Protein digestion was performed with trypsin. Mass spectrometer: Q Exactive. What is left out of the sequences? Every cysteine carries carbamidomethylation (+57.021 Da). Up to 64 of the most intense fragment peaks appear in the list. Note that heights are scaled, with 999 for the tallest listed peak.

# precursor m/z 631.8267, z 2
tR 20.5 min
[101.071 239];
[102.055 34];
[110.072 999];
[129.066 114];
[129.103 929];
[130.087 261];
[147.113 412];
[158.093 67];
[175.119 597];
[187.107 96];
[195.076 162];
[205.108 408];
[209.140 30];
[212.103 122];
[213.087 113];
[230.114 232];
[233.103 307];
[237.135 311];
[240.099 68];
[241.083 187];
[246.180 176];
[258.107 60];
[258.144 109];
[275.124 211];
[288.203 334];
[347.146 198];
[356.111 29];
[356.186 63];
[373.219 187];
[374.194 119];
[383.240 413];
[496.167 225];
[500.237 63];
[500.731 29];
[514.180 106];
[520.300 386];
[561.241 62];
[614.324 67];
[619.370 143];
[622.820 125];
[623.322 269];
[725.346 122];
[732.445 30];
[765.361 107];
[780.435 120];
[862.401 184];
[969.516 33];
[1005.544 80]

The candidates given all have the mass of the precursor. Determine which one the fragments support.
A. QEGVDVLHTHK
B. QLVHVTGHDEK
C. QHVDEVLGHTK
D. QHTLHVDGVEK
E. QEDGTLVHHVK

The answer is E. Matching the b and y ions to the spectrum gives 3 for A, 1 for B, 1 for C, 1 for D and 8 for E.

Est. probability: 0.99
Annotation:
Imm-H	110.072
y1-H2O+	129.103
y3+	383.240
y1+	147.113
y4+	520.300
internal VH	237.135
precursor-NH3++	623.322
y1-NH3+	130.087
a1+	101.071
a2+	230.114
internal HH	275.124
b2-NH3+	241.083
b8-H2O+	862.401
y2+	246.180
y5+	619.370
precursor-H2O++	622.820
b7-H2O+	725.346
internal VHH	374.194
b5-NH3+	514.180
y9+	1005.544
b2-H2O+	240.099
b9-H2O++	500.237
b2+	258.107
Imm-E	102.055
y6+	732.445
internal VH-CO	209.140
b9-NH3++	500.731
b3-NH3+	356.111